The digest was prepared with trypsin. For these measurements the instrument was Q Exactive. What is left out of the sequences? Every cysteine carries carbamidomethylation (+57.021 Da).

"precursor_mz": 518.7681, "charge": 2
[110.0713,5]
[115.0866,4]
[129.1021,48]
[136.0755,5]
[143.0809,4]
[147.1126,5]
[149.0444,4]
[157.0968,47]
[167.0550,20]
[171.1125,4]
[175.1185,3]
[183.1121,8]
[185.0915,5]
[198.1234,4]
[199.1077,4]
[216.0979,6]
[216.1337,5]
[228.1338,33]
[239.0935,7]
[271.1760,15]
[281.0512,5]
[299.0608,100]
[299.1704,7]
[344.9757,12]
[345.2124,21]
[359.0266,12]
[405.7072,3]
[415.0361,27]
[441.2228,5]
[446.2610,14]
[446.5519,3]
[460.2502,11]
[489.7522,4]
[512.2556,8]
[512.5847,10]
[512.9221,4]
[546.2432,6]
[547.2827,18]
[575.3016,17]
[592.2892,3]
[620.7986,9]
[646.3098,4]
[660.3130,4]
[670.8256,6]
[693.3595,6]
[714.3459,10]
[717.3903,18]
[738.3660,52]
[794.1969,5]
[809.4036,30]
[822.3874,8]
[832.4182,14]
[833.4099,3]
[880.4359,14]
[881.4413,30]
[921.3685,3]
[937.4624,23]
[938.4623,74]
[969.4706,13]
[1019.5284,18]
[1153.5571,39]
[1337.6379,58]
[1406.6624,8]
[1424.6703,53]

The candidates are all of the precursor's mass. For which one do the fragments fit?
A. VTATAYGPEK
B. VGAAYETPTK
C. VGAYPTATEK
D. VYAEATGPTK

Select B (VGAAYETPTK).

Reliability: 0.99
Ions assigned: [(147.1126, "y_1"), (345.2124, "y_3"), (446.2610, "y_4"), (575.3016, "y_5"), (738.3660, "y_6"), (809.4036, "y_7"), (880.4359, "y_8"), (937.4624, "y_9"), (157.0968, "b_2"), (228.1338, "b_3"), (299.1704, "b_4"), (129.1021, "a_2"), (271.1760, "a_4"), (136.0755, "imm. Y")]
Probably mixed in: KSPSPSHDGISPSTR/3 at m/z 518.26, with y_1 175.1185, b_2 216.1337, y_4 460.2502, y_5 547.2827, y_7 717.3903, y_8 832.4182, y_9 969.4706, y_11 1153.5571, y_13 1337.6379, y_14 1424.6703